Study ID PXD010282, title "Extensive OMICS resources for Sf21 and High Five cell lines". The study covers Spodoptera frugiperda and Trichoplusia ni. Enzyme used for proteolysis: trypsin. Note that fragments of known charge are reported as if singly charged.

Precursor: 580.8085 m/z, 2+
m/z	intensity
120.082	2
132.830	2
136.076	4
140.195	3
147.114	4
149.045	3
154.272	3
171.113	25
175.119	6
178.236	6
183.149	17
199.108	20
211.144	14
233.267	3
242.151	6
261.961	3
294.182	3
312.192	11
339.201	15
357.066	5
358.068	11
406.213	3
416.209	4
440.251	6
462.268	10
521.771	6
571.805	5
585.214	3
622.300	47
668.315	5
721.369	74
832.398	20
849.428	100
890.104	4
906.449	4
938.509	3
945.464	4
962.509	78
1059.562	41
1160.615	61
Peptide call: TPLQVC[Carbamidomethyl]TSVR
Chance of being right: 70%
Could also be: TPLQVC[Carbamidomethyl]STVR [20%]
Another sequence also explains some of the peaks.
Neutral mass: 1159.602 Da
Peak labels (first sequence):
- y1, 175.119
- y4, 462.268
- y5, 622.300
- y6, 721.369
- y7, 849.428
- y8, 962.509
- y9, 1059.562
- b2, 199.108
- b3, 312.192
- b4, 440.251
- y7-NH3, 832.398
- y7-H2O++, 416.209
- y9-NH3++, 521.771
- b3-H2O, 294.182
- a2, 171.113
- precursor-H2O++, 571.805
- precursor, 1160.615
- internal PL-CO, 183.149
- internal PL, 211.144
- internal LQ, 242.151
- internal PLQ, 339.201